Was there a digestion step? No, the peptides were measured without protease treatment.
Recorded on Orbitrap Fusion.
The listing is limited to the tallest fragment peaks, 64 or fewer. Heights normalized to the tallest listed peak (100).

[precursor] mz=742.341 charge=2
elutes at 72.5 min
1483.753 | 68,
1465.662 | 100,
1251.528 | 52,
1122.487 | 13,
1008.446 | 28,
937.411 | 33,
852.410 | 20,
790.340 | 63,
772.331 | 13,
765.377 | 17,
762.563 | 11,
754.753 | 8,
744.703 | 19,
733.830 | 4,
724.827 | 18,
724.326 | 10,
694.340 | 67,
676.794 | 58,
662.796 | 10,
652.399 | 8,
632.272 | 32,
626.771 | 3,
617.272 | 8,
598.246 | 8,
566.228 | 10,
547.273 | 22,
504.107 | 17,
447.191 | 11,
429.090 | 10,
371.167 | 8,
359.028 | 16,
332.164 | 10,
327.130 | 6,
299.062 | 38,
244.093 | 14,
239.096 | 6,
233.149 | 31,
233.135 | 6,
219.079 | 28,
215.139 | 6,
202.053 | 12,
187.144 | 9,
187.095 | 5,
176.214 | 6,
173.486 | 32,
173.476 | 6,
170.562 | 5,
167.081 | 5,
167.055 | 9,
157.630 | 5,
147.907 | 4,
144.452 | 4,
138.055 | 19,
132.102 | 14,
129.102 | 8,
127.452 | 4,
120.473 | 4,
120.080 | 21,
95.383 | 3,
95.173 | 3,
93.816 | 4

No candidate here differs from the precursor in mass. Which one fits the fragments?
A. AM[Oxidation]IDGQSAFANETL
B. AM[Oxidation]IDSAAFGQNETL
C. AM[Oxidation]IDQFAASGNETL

Pick A, AM[Oxidation]IDGQSAFANETL.

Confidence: secure
Assigned peaks: 132.102 is y1; 233.149 is y2; 547.273 is y5; 694.340 is y6; 765.377 is y7; 852.410 is y8; 219.079 is b2; 332.164 is b3; 447.191 is b4; 632.272 is b6; 790.340 is b8; 937.411 is b9; 1008.446 is b10; 1122.487 is b11; 1251.528 is b12; 215.139 is y2-H2O; 772.331 is b8-H2O; 733.830 is parent-NH3++; 244.093 is int(NE); 120.080 is F immonium